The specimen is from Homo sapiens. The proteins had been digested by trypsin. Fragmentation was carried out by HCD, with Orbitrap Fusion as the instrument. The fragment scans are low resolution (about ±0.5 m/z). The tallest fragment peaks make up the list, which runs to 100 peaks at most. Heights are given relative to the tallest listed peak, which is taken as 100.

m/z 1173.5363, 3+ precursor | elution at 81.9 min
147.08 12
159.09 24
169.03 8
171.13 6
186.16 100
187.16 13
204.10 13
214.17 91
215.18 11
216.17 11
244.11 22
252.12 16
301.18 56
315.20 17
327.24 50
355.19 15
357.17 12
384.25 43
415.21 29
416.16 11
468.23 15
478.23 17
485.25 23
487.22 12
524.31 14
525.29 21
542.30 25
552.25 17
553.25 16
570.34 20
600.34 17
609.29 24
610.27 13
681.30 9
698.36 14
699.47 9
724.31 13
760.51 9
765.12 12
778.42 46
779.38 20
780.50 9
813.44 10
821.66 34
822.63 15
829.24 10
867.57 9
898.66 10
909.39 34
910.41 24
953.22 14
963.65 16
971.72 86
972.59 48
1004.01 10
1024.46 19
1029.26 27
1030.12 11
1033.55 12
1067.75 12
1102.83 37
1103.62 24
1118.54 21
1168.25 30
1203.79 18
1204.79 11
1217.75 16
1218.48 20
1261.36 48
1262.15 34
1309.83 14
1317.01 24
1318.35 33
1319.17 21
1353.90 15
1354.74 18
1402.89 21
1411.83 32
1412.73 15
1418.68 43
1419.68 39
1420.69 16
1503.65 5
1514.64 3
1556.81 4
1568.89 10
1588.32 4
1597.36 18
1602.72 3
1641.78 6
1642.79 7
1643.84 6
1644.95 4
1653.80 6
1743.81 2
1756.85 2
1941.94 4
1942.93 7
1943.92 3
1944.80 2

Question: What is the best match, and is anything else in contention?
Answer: NVLGWQDANSTEFDPTTSHPVVVDMPEHNPGQ
Confidence: 99%

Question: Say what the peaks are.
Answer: y_1+ 147.08; immonium W 159.09; a_2+ or y_2-H2O+ 186.16; y_2+ 204.10; b_2+ 214.17; y_3+ 301.18; b_3+ 327.24; b_4+ 384.25; y_4+ 415.21; y_4+ iso1 416.16; a_5+ 542.30; y_5+ 552.25; b_5+ 570.34; y_6+ 681.30; b_6+ 698.36; y_7+ 778.42; y_7+ iso1 779.38; b_7+ 813.44; y_8+ 909.39; y_8+ iso1 910.41; y_18++ 971.72; y_9+ 1024.46; y_19++ 1029.26; y_20++ or y_30+++ 1102.83; y_22++ 1217.75; y_23++ 1261.36; y_24++ 1318.35; y_25++ 1353.90; y_13+ 1418.68; y_15+ 1642.79; y_15+ iso1 1643.84; y_16+ 1743.81; y_18+ 1941.94

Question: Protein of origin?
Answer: CTP synthase 1 (CTPS1, P17812), residues 412 to 443.